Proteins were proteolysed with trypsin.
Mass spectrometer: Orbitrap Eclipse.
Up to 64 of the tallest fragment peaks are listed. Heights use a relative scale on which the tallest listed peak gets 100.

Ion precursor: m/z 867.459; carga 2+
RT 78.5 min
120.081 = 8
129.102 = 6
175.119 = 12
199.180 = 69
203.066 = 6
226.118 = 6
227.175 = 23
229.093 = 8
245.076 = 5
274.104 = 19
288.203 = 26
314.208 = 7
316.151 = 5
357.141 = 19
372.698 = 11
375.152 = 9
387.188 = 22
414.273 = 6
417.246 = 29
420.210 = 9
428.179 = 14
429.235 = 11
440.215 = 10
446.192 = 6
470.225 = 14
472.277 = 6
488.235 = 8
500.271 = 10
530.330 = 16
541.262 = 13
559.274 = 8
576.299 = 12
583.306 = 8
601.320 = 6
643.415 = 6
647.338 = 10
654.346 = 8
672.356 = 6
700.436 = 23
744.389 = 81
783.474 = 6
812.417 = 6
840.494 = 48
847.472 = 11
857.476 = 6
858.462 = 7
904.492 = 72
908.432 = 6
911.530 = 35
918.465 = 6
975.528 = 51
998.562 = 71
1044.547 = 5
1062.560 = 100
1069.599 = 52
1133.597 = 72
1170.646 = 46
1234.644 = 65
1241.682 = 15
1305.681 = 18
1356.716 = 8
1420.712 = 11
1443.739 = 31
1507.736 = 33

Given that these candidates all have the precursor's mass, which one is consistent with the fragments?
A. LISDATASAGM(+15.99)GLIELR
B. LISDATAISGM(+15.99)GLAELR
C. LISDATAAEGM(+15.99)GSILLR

Best fit: A

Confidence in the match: 99%
Explained peaks:
175.119	y1
288.203	y2
417.246	y3
530.330	y4
643.415	y5
700.436	y6
847.472	y7
904.492	y8
975.528	y9
1062.560	y10
1133.597	y11
1234.644	y12
1305.681	y13
1420.712	y14
1507.736	y15
227.175	b2
314.208	b3
429.235	b4
500.271	b5
601.320	b6
672.356	b7
783.474	y7-CH4SO
840.494	y8-CH4SO
911.530	y9-CH4SO
998.562	y10-CH4SO
1044.547	y10-H2O
1069.599	y11-CH4SO
1170.646	y12-CH4SO
1241.682	y13-CH4SO
1356.716	y14-CH4SO
1443.739	y15-CH4SO
583.306	b6-H2O
654.346	b7-H2O
812.417	b9-H2O
199.180	a2
472.277	a5
858.462	prec-H2O++
203.066	internal SD
274.104	internal SDA
316.151	internal ISD
375.152	internal SDAT
387.188	internal ISDA